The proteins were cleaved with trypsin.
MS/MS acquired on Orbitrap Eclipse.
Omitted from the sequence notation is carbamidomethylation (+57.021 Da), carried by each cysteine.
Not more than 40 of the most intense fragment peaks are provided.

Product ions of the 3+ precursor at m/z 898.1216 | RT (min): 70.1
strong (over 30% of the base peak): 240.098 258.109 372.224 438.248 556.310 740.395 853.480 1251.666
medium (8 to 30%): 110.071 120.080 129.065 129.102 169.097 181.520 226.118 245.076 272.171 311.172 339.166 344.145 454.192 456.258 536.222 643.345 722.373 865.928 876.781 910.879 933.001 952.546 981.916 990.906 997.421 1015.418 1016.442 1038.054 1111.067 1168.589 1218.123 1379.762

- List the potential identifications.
  EQVDEQVEENLKNNAVLPSPSPQK
Probability correct: 99%
Not ruled out: none

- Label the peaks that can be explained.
  y3 at 372.224, y5 at 556.310, y6 at 643.345, y7 at 740.395, y8 at 853.480, y9 at 952.546, y12 at 1251.666, y13 at 1379.762, y17(2+) at 933.001, y20(2+) at 1111.067, y21(2+) at 1168.589, y22(2+) at 1218.123, b2 at 258.109, y1-18 at 129.102, y19-17(2+) at 1038.054, b2-18 at 240.098, b3-18 at 339.166, b4-18 at 454.192, PQ internal at 226.118, DE internal at 245.076, VDE internal at 344.145

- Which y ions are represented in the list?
  y3, y5, y6, y7, y8, y9, y12, y13, y17, y20, y21 and y22.